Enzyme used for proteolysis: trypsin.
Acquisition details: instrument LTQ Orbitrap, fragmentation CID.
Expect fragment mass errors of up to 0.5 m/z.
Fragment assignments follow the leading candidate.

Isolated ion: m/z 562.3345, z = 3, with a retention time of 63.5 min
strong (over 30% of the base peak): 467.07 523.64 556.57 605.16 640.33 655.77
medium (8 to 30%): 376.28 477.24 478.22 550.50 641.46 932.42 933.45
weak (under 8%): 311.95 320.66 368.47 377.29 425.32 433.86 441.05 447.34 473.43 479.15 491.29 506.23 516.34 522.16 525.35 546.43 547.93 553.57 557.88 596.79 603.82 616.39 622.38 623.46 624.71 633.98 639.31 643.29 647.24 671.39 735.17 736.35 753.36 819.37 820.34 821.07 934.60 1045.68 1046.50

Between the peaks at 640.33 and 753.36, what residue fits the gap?
The gap is 113.03, which matches leucine or isoleucine (L/I), residue mass 113.08.

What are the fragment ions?
320.66,y3++
376.28,y1
467.07,b6++
477.24,y2
478.22,y2 isotope
523.64,b7++
556.57,parent-H2O+++
605.16,b8++
622.38,y3-H2O
640.33,y3
641.46,y3 isotope
655.77,b9++
753.36,y4
819.37,b5
820.34,b5 isotope
932.42,b6
1045.68,b7
1046.50,b7 isotope

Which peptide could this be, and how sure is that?
1. (+229.16)-TYPVEILYTK(+229.16)	very high, 99%

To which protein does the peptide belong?
ATP-dependent RNA helicase DHX8 (DHX8, Q14562), residues 741 to 750.

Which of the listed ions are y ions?
y1, y2, y3 and y4.

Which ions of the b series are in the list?
b5, b6, b7, b8 and b9.